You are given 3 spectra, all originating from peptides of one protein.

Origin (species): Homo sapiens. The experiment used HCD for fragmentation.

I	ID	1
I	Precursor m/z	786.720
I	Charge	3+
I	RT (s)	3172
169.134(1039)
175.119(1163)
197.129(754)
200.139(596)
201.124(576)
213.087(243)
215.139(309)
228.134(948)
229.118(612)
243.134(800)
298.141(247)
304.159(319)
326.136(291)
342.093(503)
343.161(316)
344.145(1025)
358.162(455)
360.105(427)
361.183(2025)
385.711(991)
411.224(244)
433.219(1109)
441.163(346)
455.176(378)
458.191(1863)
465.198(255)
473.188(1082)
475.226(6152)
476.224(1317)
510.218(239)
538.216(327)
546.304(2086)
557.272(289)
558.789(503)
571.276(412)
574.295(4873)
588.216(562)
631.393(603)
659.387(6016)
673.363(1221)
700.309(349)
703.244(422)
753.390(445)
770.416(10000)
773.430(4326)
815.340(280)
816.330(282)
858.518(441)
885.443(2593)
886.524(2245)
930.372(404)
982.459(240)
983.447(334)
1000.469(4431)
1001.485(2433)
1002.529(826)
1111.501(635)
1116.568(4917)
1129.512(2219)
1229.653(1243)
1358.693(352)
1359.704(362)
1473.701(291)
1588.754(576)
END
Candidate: RFELINIDDLEDDPVVNGER
Match probability: 90%
Annotation: 169.134 = internal PV-CO | 175.119 = y1 | 197.129 = internal PV | 200.139 = internal IN-CO | 201.124 = internal ID-CO | 213.087 = internal DP | 215.139 = internal EL-CO | 228.134 = internal IN | 229.118 = internal ID | 243.134 = internal EL | 304.159 = y2 | 342.093 = internal EDD-H2O | 343.161 = internal NID | 344.145 = internal IDD | 358.162 = internal DLE | 360.105 = internal EDD | 361.183 = y3 | 385.711 = y7(2+) | 411.224 = internal DPVV | 433.219 = b3 | 458.191 = internal NIDD | 473.188 = internal DDLE | 475.226 = y4 | 546.304 = b4 | 557.272 = y5-NH3 | 558.789 = b9(2+) | 574.295 = y5 | 631.393 = a5 | 659.387 = b5 | 673.363 = y6 | 753.390 = y7-NH3 | 770.416 = y7 | 773.430 = b6 | 885.443 = y8 | 982.459 = y9-H2O | 983.447 = y9-NH3 | 1000.469 = y9 | 1111.501 = y10-H2O | 1116.568 = b9 | 1129.512 = y10 | 1229.653 = b10 | 1358.693 = b11 | 1359.704 = b11 13C | 1588.754 = b13

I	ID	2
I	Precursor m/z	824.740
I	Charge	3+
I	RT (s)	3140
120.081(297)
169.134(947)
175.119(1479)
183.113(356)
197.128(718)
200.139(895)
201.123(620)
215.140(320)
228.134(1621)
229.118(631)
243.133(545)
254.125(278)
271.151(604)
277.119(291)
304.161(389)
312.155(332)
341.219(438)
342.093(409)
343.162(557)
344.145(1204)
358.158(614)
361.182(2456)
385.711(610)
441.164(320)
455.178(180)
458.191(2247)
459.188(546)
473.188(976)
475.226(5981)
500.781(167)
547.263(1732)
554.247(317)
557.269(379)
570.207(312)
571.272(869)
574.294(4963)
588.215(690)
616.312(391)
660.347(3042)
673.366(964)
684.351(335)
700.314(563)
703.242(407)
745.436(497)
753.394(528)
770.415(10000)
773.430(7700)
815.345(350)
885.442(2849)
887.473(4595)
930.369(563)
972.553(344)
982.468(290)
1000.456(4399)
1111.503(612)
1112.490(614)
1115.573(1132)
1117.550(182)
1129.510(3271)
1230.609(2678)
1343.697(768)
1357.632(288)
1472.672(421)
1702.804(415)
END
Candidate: NRFELINIDDLEDDPVVNGER
Match probability: 99%
Annotation: 120.081 = imm. F | 169.134 = internal PV-CO | 175.119 = y1 | 197.128 = internal PV | 200.139 = internal IN-CO | 201.123 = internal ID-CO | 215.140 = internal EL-CO | 228.134 = internal IN | 229.118 = internal ID | 243.133 = internal EL | 254.125 = b2-NH3 | 271.151 = b2 | 277.119 = internal FE | 304.161 = y2 | 312.155 = internal DPV | 341.219 = internal LIN | 343.162 = internal NID | 344.145 = internal IDD | 358.158 = internal DLE | 361.182 = y3 | 385.711 = y7(2+) | 458.191 = internal NIDD | 473.188 = internal DDLE | 475.226 = y4 | 500.781 = b8(2+) | 547.263 = b4 | 557.269 = y5-NH3 | 574.294 = y5 | 660.347 = b5 | 673.366 = y6 | 745.436 = a6 | 753.394 = y7-NH3 | 770.415 = y7 | 773.430 = b6 | 885.442 = y8 | 887.473 = b7 | 982.468 = y9-H2O | 1111.503 = y10-H2O | 1112.490 = y10-NH3 | 1129.510 = y10 | 1230.609 = b10 | 1343.697 = b11 | 1357.632 = y12 | 1702.804 = b14

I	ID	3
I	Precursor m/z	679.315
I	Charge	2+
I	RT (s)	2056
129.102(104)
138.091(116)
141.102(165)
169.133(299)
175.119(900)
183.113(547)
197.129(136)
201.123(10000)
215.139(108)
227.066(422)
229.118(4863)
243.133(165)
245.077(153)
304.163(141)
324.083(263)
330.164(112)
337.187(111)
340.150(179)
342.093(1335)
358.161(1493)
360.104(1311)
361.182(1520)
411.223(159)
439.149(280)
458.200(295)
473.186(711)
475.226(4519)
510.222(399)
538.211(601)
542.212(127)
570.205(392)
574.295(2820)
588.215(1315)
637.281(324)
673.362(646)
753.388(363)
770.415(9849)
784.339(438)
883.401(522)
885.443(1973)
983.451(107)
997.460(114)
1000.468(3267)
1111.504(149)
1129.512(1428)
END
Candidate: DLEDDPVVNGER
Match probability: 99%
Annotation: 169.133 = internal PV-CO | 175.119 = y1 | 197.129 = internal PV | 201.123 = a2 | 215.139 = internal LE-CO | 227.066 = internal ED-H2O | 229.118 = b2 | 243.133 = internal LE | 245.077 = internal ED | 304.163 = y2 | 330.164 = a3 | 337.187 = y6(2+) | 340.150 = b3-H2O | 342.093 = internal EDD-H2O | 358.161 = b3 | 360.104 = internal EDD | 361.182 = y3 | 411.223 = internal DPVV | 458.200 = y4-NH3 | 473.186 = b4 | 475.226 = y4 | 570.205 = b5-H2O | 574.295 = y5 | 588.215 = b5 | 673.362 = y6 | 753.388 = y7-NH3 | 770.415 = y7 | 784.339 = b7 | 883.401 = b8 | 885.443 = y8 | 983.451 = y9-NH3 | 1000.468 = y9 | 1111.504 = y10-H2O | 1129.512 = y10

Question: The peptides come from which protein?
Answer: Ribosome quality control complex subunit TCF25 (TCF25, Q9BQ70).

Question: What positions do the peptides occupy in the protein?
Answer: NRFELINIDDLEDDPVVNGER (60-80), RFELINIDDLEDDPVVNGER (61-80), DLEDDPVVNGER (69-80).

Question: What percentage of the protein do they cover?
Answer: Coverage = 21/676 residues = 3%.